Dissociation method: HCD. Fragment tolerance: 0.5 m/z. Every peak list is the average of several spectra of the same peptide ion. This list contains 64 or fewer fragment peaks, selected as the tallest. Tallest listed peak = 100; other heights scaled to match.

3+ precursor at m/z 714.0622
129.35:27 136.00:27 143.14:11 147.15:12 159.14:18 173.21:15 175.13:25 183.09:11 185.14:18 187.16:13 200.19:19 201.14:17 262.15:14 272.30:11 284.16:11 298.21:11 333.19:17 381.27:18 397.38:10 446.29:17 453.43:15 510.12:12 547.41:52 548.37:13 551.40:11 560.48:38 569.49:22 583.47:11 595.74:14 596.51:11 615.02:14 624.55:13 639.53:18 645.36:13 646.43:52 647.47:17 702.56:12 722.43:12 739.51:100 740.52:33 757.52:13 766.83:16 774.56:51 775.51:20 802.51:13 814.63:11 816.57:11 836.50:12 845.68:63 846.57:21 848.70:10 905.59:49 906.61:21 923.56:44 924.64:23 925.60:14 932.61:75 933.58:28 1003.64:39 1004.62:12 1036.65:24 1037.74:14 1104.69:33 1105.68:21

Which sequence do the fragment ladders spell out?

Precursor (3+) at m/z 714.0622: neutral mass 2139.165 Da.

The y series goes from the C-terminus, and its starting value is water plus a proton (19.018):
y1 175.13: +156.11 = R
y2 262.15: +87.02 = S
y3 333.19: +71.04 = A
y4 446.29: +113.10 = L/I
y5 547.41: +101.12 = T
y6 646.43: +99.02 = V
y7 774.56: +128.13 = K/Q
y8 845.68: +71.12 = A
y9 932.61: +86.93 = S
y10 1003.64: +71.03 = A
y11 1104.69: +101.05 = T
Last y ion to MH+: 1035.48 = an unread stretch

From the N-terminus, the b series, with one proton (1.007) as its origin:
b(n) 624.55: +623.54 = an unread stretch
b(n) 739.51: +114.96 = D
b(n) 836.50: +96.99 = P
b(n) 923.56: +87.06 = S
b(n) 1036.65: +113.09 = L/I

Reading, N- to C-terminus: <623.54>DPSLTASA(K/Q)VTLASR (unresolved stretches are given as masses). L = Leu or Ile.

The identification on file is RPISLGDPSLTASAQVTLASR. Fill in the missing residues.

The gap of 623.54 is RPISLG, calculated 623.375.
Total: 2139.165 Da calculated, 2139.165 Da from the precursor.

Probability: 99%
Fragment annotation: {"175.13": "y1", "262.15": "y2", "333.19": "y3", "446.29": "y4", "547.41": "y5", "646.43": "y6", "774.56": "y7", "845.68": "y8", "932.61": "y9", "1003.64": "y10", "1104.69": "y11", "624.55": "b6", "739.51": "b7", "836.50": "b8", "923.56": "b9", "1036.65": "b10", "569.49": "b11^2+", "757.52": "y7-17", "722.43": "b7-17", "905.59": "b9-18", "560.48": "b11-18^2+", "639.53": "b13-18^2+", "548.37": "y5 13C", "647.47": "y6 13C", "740.52": "b7 13C", "775.51": "y7 13C", "846.57": "y8 13C", "906.61": "b9-18 13C", "924.64": "b9 13C", "933.58": "y9 13C", "1004.62": "y10 13C", "1037.74": "b10 13C", "1105.68": "y11 13C"}